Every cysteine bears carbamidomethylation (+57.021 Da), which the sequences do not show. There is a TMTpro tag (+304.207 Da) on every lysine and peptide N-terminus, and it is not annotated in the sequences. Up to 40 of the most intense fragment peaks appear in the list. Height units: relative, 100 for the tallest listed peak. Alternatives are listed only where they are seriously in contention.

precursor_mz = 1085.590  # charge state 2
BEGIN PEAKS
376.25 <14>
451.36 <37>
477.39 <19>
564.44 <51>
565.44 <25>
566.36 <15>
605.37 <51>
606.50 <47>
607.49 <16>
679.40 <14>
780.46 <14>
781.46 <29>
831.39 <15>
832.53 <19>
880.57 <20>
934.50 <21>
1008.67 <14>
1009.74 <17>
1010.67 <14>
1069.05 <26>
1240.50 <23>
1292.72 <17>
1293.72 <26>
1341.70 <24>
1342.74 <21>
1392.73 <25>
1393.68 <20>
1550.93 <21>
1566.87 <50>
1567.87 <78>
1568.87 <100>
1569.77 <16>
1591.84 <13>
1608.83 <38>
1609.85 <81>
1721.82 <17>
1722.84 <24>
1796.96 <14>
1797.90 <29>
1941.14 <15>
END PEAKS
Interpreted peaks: [(451.36, "y1 +K"), (564.44, "y2 +L"), (679.40, "y3 +D"), (780.46, "y4 +T"), (1008.67, "y6 +EV"), (376.25, "b1 +A"), (477.39, "b2 +T"), (605.37, "b3 +Q"), (831.39, "b5 +PE"), (565.44, "y2 M+1")]
Leading candidate: ATQPETTEEVTDLK 99%
Intensity explained: 22% | Cleavages seen: 9 of 13 | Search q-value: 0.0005 | Precursor neutral mass: 2169.165 Da | Stretches of unproven order: P4-E5, T6-E8, E9-V10

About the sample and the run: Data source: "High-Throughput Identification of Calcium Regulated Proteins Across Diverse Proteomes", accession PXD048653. The sample under study is from Homo sapiens. Conditions of this sample: strain: HEK293T; material: cell lysate, soluble fraction after heating; treatment: thermal gradient 42-62 °C (PISA); fraction: 3. The proteins underwent trypsin digestion. The mass spectrometer used was Orbitrap Eclipse, with CID as the fragmentation method. Fragment tolerance: 0.5 m/z.